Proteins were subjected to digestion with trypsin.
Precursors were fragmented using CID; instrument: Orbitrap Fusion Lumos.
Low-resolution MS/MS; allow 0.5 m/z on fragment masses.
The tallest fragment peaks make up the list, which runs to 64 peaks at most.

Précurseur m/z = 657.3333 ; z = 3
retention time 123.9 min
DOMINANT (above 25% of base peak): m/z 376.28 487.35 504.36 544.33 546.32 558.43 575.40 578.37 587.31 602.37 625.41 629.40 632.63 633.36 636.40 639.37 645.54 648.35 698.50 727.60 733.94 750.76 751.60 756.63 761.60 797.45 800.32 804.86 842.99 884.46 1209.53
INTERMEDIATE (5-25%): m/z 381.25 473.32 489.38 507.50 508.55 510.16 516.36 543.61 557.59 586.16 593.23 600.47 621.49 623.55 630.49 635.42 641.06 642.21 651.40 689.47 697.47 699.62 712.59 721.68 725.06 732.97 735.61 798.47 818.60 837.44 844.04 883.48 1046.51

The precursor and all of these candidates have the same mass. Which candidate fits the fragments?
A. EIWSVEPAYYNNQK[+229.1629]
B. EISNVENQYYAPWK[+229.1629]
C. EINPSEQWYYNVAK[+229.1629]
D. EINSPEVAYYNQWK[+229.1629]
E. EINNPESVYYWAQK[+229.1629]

It is E, EINNPESVYYWAQK[+229.1629].

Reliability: 99%
Explained peaks: 376.28 y1; 381.25 y4++; 504.36 y2; 544.33 y6++; 575.40 y3; 651.40 prec-H2O+++; 689.47 b11-H2O++; 697.47 b6; 698.50 b11++; 725.06 b12-H2O++; 733.94 b12++; 750.76 y10++; 761.60 y4; 883.48 b8; 1046.51 b9; 1209.53 b10